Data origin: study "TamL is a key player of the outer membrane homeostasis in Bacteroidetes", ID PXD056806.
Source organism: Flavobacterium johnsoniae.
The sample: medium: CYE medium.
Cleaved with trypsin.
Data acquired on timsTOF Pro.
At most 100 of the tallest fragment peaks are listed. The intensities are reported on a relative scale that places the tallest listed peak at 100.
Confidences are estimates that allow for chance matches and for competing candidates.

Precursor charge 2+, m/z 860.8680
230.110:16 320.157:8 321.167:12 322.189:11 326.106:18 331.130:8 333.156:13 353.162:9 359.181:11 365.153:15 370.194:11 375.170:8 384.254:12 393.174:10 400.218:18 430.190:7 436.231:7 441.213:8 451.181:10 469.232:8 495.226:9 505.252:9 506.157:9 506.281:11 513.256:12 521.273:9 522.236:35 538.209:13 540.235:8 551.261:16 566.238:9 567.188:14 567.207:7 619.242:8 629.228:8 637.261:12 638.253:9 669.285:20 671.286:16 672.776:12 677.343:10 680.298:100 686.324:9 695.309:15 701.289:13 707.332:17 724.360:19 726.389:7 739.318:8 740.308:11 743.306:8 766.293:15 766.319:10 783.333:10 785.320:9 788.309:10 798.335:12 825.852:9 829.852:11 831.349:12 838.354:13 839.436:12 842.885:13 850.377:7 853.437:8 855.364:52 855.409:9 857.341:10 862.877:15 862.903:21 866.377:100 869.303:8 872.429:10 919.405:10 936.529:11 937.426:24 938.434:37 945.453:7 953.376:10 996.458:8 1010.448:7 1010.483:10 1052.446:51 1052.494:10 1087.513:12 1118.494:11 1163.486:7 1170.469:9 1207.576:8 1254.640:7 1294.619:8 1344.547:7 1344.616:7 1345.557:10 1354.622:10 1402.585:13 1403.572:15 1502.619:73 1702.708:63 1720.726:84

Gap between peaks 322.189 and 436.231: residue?
Difference 114.042, in line with asparagine (N) (residue mass 114.043).

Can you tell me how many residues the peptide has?
Its length is 14 residues.

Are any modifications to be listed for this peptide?
No, none to report.

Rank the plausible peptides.
AFTGYEDAWEDNFR (confidence 99%)

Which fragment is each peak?
320.16: b(3); 322.19: y(2); 436.23: y(3); 451.18: internal TGYE; 522.24: b(5)-H2O; 540.24: b(5); 551.26: y(4); 669.29: b(6); 672.78: y(10)^2; 680.30: y(5); 701.29: y(11)^2; 743.31: y(12)-NH3^2; 766.29: b(7)-H2O; 855.36: b(8); 866.38: y(6); 919.41: y(7)-H2O; 937.43: y(7); 1052.45: y(8); 1163.49: y(9)-H2O; 1170.47: b(10); 1344.55: y(10); 1345.56: y(10)+i; 1502.62: y(12); 1720.73: prec

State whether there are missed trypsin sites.
No.

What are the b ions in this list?
b3, b5, b6, b8 and b10.